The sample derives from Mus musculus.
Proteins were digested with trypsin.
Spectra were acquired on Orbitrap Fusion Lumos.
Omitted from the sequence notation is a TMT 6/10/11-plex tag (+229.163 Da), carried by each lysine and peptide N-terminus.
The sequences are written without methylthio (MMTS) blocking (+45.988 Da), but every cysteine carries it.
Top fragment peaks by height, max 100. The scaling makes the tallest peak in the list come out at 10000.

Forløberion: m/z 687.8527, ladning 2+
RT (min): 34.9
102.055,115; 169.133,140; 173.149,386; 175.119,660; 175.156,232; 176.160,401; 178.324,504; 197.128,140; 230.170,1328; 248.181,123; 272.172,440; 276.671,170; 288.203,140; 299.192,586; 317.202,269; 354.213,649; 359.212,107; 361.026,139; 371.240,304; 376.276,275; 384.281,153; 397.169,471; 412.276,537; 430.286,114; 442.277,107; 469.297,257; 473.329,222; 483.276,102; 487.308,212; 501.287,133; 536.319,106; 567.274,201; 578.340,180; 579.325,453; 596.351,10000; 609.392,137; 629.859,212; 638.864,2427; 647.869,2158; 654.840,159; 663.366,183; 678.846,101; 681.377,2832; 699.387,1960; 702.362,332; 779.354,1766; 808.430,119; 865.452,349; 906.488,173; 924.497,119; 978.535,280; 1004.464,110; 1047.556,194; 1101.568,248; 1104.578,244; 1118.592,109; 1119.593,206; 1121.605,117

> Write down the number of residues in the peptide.
The peptide has 11 residues.

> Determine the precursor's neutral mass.
1373.691 Da = 2 × (m/z − 1.00728).

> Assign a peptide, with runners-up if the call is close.
S[Phospho]LGPDPGAPVR (almost certain)

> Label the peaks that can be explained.
169.13  int. PV-CO
175.12  y1
197.13  int. PV
230.17  tag ion
354.21  y3-NH3
371.24  y3
397.17  b1
412.28  b2-H3PO4
442.28  y4
469.30  b3-H3PO4
567.27  b3
579.33  y6-NH3
596.35  y6
638.86  precursor-H3PO4++
678.85  precursor-H2O++
681.38  b5-H3PO4
779.35  b5
808.43  y8
865.45  y9
906.49  b8-H3PO4
978.54  y10
1004.46  b8

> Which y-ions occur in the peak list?
y1, y3, y4, y6, y8, y9 and y10.

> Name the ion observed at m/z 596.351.
m/z 596.351 = y6; the last 6 residues (PGAPVR), charge 1+.

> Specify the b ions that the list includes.
b1, b3, b5 and b8.